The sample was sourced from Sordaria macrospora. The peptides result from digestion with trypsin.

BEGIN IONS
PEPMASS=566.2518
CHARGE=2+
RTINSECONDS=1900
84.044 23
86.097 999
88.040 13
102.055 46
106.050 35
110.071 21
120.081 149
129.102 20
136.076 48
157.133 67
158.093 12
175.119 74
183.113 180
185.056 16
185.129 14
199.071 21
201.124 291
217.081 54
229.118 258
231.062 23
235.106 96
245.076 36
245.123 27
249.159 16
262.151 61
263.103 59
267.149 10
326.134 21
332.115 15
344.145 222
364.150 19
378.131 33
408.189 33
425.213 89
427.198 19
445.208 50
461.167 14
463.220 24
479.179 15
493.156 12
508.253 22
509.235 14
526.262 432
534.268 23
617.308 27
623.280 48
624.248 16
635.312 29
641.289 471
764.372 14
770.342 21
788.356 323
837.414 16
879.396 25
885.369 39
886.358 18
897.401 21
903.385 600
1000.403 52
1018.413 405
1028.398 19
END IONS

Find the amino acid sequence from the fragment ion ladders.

For the precursor at m/z 566.2518 in charge state 2+, the neutral mass is 1130.489 Da.

y ions: C-terminus first, starting mass water plus a proton (19.018):
y1 175.119: +156.101 = R
y2 262.151: +87.032 = S
y3 425.213: +163.062 = Y
y4 526.262: +101.049 = T
y5 641.289: +115.027 = D
y6 788.356: +147.067 = F
y7 903.385: +115.029 = D
y8 1018.413: +115.028 = D
Final y -> MH+: 113.08 = L/I

b ions: N-terminus first, starting mass one proton (1.007):
b2 229.118: +228.111 = possibly D + L/I, or E + V, or M + P (order not shown)
b3 344.145: +115.027 = D

LDDFDTYSR is the matched peptide, and its calculated mass is 1130.488 Da. The ladders do not distinguish L from I.

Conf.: 99%
Interpreted peaks: 175.12 -> y1, 262.15 -> y2, 425.21 -> y3, 526.26 -> y4, 641.29 -> y5, 788.36 -> y6, 903.39 -> y7, 1018.41 -> y8, 229.12 -> b2, 344.15 -> b3, 158.09 -> y1-NH3, 245.12 -> y2-NH3, 408.19 -> y3-NH3, 508.25 -> y4-H2O, 509.24 -> y4-NH3, 623.28 -> y5-H2O, 770.34 -> y6-H2O, 885.37 -> y7-H2O, 886.36 -> y7-NH3, 1000.40 -> y8-H2O, 326.13 -> b3-H2O, 201.12 -> a2, 199.07 -> int DT-H2O, 217.08 -> int DT, 231.06 -> int DD, 235.11 -> int DF-CO, 263.10 -> int DF, 364.15 -> int FDT, 378.13 -> int DDF, 479.18 -> int DFDT, 493.16 -> int DDFD, 86.10 -> Imm-L/I, 88.04 -> Imm-D, 120.08 -> Imm-F, 136.08 -> Imm-Y